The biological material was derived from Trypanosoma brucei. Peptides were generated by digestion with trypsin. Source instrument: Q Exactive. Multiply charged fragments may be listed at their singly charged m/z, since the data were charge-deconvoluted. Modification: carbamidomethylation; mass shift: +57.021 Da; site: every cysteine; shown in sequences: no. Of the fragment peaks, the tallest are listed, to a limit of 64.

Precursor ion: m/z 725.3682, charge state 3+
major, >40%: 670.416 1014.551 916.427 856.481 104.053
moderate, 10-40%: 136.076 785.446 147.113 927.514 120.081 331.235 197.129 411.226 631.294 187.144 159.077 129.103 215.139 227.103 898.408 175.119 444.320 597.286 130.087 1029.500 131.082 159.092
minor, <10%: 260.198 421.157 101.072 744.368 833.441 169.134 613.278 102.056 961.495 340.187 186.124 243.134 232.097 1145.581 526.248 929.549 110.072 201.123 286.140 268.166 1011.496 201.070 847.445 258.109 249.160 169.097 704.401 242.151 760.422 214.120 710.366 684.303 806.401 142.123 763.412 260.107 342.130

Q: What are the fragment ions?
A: y1+ +K 147.11, y2+ +I 260.20, y3+ +A 331.24, y4+ +L 444.32, y6+ +PE 670.42, y7+ +D 785.45, y8+ +A 856.48, y9+ +A 927.51, y10+ +S 1014.55, y11+ +M 1145.58, b2+ +LT 215.14, b6+ 631.29, b7+ +L 744.37, b9+ +GD 916.43, b10+ +L 1029.50, y1-H2O+ 129.10, y1-NH3+ 130.09, y15-H2O++ 763.41, b2-H2O+ 197.13, b3-H2O+ 268.17, b6-H2O+ 613.28, b9-H2O+ 898.41, b10-H2O+ 1011.50, a2+ 187.14, AS-CO internal 131.08, AS internal 159.08, PE internal 227.10, EL internal 243.13, AAD internal 258.11, LGD internal 286.14, PEL internal 340.19, DPE internal 342.13, PELA internal 411.23, immonium E 102.06, immonium M 104.05

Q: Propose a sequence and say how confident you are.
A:
1. LTASEELGDLMSAADPELAIK (almost certain, 99%)

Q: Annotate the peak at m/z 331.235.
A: The m/z 331.235 peak is y3+, meaning the last 3 residues (AIK), charge 1+.

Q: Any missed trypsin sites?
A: Zero.

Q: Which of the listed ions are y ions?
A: y1, y2, y3, y4, y6, y7, y8, y9, y10 and y11.

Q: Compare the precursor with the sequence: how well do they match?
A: The expected m/z is 725.3681, making the error +0.2 ppm.